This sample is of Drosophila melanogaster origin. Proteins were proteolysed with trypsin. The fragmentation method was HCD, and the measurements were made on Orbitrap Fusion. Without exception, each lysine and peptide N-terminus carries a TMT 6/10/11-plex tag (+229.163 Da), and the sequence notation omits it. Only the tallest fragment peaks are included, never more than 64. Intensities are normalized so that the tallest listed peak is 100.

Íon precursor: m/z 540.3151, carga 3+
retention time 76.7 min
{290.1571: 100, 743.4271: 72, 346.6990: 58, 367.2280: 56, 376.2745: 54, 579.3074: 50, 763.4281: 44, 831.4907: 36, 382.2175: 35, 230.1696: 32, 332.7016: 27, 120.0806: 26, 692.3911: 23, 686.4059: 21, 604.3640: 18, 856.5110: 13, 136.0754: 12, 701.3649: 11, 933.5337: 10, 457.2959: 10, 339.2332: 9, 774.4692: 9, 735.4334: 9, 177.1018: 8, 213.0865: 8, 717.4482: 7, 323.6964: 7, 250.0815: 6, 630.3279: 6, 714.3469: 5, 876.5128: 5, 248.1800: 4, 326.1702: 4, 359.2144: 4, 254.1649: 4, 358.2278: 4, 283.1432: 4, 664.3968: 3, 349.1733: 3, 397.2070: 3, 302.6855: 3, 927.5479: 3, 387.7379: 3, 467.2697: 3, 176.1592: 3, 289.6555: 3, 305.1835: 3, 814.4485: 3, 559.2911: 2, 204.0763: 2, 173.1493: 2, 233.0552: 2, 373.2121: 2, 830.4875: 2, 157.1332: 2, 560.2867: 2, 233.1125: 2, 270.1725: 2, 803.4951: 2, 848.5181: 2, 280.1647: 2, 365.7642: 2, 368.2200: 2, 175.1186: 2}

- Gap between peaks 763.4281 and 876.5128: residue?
  Measured gap 113.0847 versus residue mass 113.0841: a match to leucine or isoleucine (L/I).

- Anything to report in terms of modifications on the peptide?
  Nope.

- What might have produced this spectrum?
  1) HPDLALGFYK | almost certain

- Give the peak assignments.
  F immonium 120.0806, Y immonium 136.0754, int(PD) 213.0865, intact tag 230.1696, y2++ 270.1725, b3++ 290.1571, int(PDL) 326.1702, a1 339.2332, b4++ 346.6990, b1 367.2280, b5-H2O++ 373.2121, y1 376.2745, b5++ 382.2175, int(PDLA) 397.2070, b7++ 467.2697, b3 579.3074, a4 664.3968, y3 686.4059, b4 692.3911, a5 735.4334, y4 743.4271, b5 763.4281, a6 848.5181, y5 856.5110, b6 876.5128, y6 927.5479, b7 933.5337

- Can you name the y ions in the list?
  y1, y2, y3, y4, y5 and y6.

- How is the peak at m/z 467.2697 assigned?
  What appears at m/z 467.2697 is b7++, namely the first 7 residues (HPDLALG), charge 2+.